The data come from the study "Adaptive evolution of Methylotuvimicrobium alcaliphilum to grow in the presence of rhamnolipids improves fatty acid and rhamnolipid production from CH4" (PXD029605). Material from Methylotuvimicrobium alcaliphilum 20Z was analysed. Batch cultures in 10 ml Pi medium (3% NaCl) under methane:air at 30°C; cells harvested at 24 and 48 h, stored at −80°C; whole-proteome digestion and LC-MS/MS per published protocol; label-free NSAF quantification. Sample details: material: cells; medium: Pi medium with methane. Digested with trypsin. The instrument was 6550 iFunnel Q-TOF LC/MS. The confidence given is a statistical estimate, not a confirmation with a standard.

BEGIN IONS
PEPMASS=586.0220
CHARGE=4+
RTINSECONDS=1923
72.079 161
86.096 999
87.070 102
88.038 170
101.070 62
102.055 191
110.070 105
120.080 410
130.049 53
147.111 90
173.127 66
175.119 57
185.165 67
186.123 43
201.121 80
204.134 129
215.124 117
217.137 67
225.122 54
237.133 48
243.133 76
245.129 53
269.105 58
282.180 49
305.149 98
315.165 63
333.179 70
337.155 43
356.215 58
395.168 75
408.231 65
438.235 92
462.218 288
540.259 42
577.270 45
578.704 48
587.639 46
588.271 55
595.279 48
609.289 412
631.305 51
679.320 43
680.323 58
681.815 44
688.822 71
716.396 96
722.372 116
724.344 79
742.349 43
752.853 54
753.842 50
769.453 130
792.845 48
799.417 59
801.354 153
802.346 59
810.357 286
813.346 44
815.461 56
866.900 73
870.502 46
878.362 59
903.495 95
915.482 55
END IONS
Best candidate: EQHVTFPAHDVNEDLFEEGK
Certainty: 99%
Other possibilities: n/a
Molecular formula: C103H149N27O36
Calculated monoisotopic mass: 2340.0659 Da
Precursor mass error: -3.0 ppm
Matched intensity: 66%
Bond coverage: 11 of 19
From protein: Glutamine synthetase (glnA, G4T2S0)
Species: Methylotuvimicrobium alcaliphilum
Observed mass: 2340.059 Da
Peak assignments: 72.079: imm. V | 86.096: imm. L/I | 88.038: imm. D | 101.070: imm. Q | 102.055: a_1 | 110.070: imm. H | 120.080: imm. F | 147.111: y_1 | 186.123: y_2-H2O | 204.134: y_2 | 237.133: int(HV) | 245.129: int(FP) | 305.149: y_5++ | 315.165: y_3-H2O | 333.179: y_3 | 395.168: b_3 | 462.218: y_4 | 577.270: b_5-H2O | 595.279: b_5 | 609.289: y_5 | 631.305: b_11++ | 679.320: b_12-H2O++ | 722.372: y_6 | 724.344: b_6-H2O | 742.349: b_6 | 752.853: b_13++ | 801.354: b_14-H2O++ | 810.357: b_14++ | 866.900: b_15++